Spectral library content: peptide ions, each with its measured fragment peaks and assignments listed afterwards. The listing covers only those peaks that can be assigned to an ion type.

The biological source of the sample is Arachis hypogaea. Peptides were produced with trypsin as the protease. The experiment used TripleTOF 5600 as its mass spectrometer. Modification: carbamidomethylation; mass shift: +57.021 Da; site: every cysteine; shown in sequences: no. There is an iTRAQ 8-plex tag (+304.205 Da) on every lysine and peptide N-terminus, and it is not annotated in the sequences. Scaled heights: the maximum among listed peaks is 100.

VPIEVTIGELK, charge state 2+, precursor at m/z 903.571
340.186;8 internal-PIE
376.279;7 a1
401.206;8 internal-TIGE
404.280;100 b1
439.254;6 internal-PIEV
451.321;18 y1
564.404;9 y2
743.462;8 b4
750.453;9 y4
842.541;8 b5
863.543;8 y5
964.606;7 y6
1402.845;59 y10
Match probability: 99%

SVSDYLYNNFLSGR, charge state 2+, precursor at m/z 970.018
175.118;37 y1
305.213;35 whole tag
392.240;71 b1
491.313;44 b2
693.357;52 y6
693.379;82 b4
856.432;44 b5
961.487;48 p-NH3++
1083.547;42 y9
1246.619;100 b8
1361.638;35 y11
1448.651;75 y12
Match probability: 99%